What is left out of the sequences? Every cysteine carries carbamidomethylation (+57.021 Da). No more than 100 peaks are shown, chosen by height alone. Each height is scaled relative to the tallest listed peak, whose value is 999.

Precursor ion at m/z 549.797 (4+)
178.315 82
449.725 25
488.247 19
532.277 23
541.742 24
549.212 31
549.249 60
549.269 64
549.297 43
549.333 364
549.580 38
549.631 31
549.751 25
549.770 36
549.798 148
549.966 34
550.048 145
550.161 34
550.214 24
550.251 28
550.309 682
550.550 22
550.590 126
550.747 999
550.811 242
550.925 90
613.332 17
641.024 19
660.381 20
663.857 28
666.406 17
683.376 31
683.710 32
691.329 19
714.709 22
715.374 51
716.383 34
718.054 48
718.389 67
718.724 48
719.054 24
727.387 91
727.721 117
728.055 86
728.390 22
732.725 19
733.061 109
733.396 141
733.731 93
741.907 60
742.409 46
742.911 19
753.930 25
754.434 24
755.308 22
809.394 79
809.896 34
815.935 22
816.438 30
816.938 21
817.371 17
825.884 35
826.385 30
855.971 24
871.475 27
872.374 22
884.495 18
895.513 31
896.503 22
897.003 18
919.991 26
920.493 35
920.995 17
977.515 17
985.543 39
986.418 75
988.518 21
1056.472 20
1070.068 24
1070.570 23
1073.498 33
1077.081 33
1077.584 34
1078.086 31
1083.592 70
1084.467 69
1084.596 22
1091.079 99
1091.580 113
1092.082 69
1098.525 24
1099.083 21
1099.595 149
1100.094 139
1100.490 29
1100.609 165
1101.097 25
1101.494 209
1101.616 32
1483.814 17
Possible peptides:
1. INNEQVRTARPPLREQQF (confident, 99%)
PTMs: none | Matched intensity: 12% | Backbone bonds with an ion: 8 of 17 | Precursor neutral mass: 2195.159 Da | Residues whose order the peaks leave open: I1-N3, Q5-V6, A9-L13, R14-E15
Labelled peaks: 488.247 = c4, 549.798 = prec^4, 550.048 = prec^4 M+1, 613.332 = z10^2, 663.857 = z11^2, 683.376 = c17^3, 683.710 = c17^3 M+1, 691.329 = z5, 732.725 = prec^3, 741.907 = z12^2, 742.409 = z12^2 M+1, 742.911 = z12^2 M+2, 753.930 = c13^2, 754.434 = c13^2 M+1, 871.475 = c7, 896.503 = c15^2, 897.003 = c15^2 M+1, 919.991 = z15^2, 920.493 = z15^2 M+1, 920.995 = z15^2 M+2, 1483.814 = z12+H

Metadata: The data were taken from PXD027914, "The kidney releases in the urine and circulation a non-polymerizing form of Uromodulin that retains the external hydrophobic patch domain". Taxonomy: Homo sapiens. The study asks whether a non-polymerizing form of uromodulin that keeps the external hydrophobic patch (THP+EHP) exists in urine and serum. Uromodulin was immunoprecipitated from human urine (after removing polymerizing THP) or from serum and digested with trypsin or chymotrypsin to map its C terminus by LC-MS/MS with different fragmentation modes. Sample details: method: Orbitrap Fusion Lumos, chymotrypsin digest, EThcD. Enzyme used for proteolysis: chymotrypsin. Acquired with EThcD fragmentation.